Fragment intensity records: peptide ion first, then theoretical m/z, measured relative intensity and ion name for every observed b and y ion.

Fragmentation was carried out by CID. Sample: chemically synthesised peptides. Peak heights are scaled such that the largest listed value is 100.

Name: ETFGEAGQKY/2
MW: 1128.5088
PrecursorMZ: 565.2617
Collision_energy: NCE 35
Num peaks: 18
182.081 49 y1
231.098 7 b2
310.176 83 y2
376.682 2 y7(2+)
378.166 3 b3
435.187 2 b4
438.235 13 y3
450.217 70 y8(2+)
474.725 22 b9(2+)
495.256 100 y4
500.740 4 y9(2+)
635.267 9 b6
692.289 5 b7
695.336 15 y6
752.357 66 y7
820.347 32 b8
899.426 35 y8
948.442 36 b9

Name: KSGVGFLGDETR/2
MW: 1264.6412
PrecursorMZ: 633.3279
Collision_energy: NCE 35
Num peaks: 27
216.134 6 b2
273.156 3 b3
276.167 71 y2
288.661 1 b6(2+)
345.203 2 b7(2+)
372.224 10 b4
373.713 1 b8(2+)
405.209 52 y3
419.209 1 y7(2+)
429.246 4 b5
431.227 1 b9(2+)
520.236 5 y4
546.272 1 b11(2+)
569.280 5 y11(2+)
576.314 12 b6
577.258 56 y5
689.398 22 b7
690.342 47 y6
746.420 4 b8
837.410 24 y7
861.446 52 b9
894.432 97 y8
990.489 61 b10
993.500 15 y9
1050.521 45 y10
1091.537 4 b11
1137.553 100 y11

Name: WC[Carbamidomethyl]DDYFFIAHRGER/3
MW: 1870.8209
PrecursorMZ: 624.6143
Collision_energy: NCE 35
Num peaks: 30
175.119 1 y1
181.095 1 y3(2+)
259.146 1 y4(2+)
304.162 1 y2
327.675 3 y5(2+)
347.117 6 b2
361.183 1 y3
363.194 7 y6(2+)
419.736 5 y7(2+)
462.144 1 b3
493.270 16 y8(2+)
517.284 6 y4
566.804 28 y9(2+)
577.171 2 b4
648.336 22 y10(2+)
654.343 1 y5
678.279 1 b10(2+)
705.849 25 y11(2+)
725.380 1 y6
740.234 1 b5
756.330 1 b11(2+)
763.363 100 y12(2+)
838.464 1 y7
843.378 40 y13(2+)
849.362 4 b13(2+)
887.303 1 b6
985.533 1 y8
1034.371 1 b7
1132.601 1 y9
1147.455 1 b8

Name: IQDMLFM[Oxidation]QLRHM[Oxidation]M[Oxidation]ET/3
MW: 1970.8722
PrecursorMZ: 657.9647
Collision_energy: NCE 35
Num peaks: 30
242.150 5 b2
249.108 1 y2
357.177 2 b3
396.144 1 y3
418.673 1 y6(2+)
475.215 1 y7(2+)
488.217 2 b4
539.244 9 y8(2+)
543.179 3 y4
601.301 7 b5
612.762 3 y9(2+)
646.828 5 b10(2+)
680.238 1 y5
686.296 6 y10(2+)
715.358 1 b11(2+)
742.838 8 y11(2+)
748.370 1 b6
788.875 1 b12(2+)
808.359 10 y12(2+)
836.339 1 y6
862.393 1 b13(2+)
865.872 100 y13(2+)
895.405 1 b7
926.914 3 b14(2+)
929.901 14 y14(2+)
949.423 1 y7
1023.464 1 b8
1077.482 1 y8
1136.548 1 b9
1224.517 1 y9

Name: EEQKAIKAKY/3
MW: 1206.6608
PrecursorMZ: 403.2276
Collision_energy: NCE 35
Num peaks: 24
182.081 16 y1
191.110 1 y3(2+)
255.158 5 y4(2+)
259.092 3 b2
293.645 1 b5(2+)
310.176 1 y2
311.700 11 y5(2+)
347.218 14 y6(2+)
350.187 1 b6(2+)
381.213 11 y3
387.151 2 b3
411.266 9 y7(2+)
414.235 1 b7(2+)
449.753 1 b8(2+)
475.295 24 y8(2+)
509.308 14 y4
513.801 100 b9(2+)
539.816 1 y9(2+)
586.283 2 b5
622.392 2 y5
693.429 1 y6
699.367 1 b6
827.462 1 b7
898.499 1 b8

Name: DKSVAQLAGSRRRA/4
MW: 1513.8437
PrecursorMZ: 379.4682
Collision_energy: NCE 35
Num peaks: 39
134.757 1 y3(3+)
166.084 1 b3(2+)
186.791 2 y4(3+)
201.632 1 y3(2+)
244.129 2 b2
246.156 1 y2
251.137 2 b5(2+)
258.488 3 y7(3+)
296.182 6 y8(3+)
315.166 3 b6(2+)
331.161 1 b3
338.869 7 y9(3+)
351.710 10 y6(2+)
362.548 9 y10(3+)
371.708 3 b7(2+)
371.872 3 b11(3+)
387.228 14 y7(2+)
395.571 9 y11(3+)
402.257 1 y3
407.227 1 b8(2+)
423.906 1 b12(3+)
424.581 100 y12(3+)
430.230 4 b4
435.738 4 b9(2+)
443.770 22 y8(2+)
467.280 4 y13(3+)
501.267 4 b5
507.799 6 y9(2+)
543.318 11 y10(2+)
557.304 1 b11(2+)
558.358 1 y4
592.852 1 y11(2+)
629.325 4 b6
635.355 1 b12(2+)
636.368 1 y12(2+)
645.390 1 y5
702.412 1 y6
742.409 1 b7
773.449 1 y7

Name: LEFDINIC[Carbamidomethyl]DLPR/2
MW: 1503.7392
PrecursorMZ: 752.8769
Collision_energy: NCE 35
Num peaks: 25
243.134 10 b2
272.172 25 y2
385.256 15 y3
387.202 1 y6(2+)
390.202 5 b3
444.224 1 y7(2+)
500.283 17 y4
505.229 16 b4
558.279 1 y9(2+)
618.313 32 b5
631.814 63 y10(2+)
660.313 80 y5
696.335 3 y11(2+)
732.356 12 b6
773.397 29 y6
845.440 28 b7
887.440 100 y7
1000.524 23 y8
1005.471 6 b8
1115.551 23 y9
1120.498 12 b9
1233.582 24 b10
1262.620 29 y10
1330.635 1 b11
1391.662 1 y11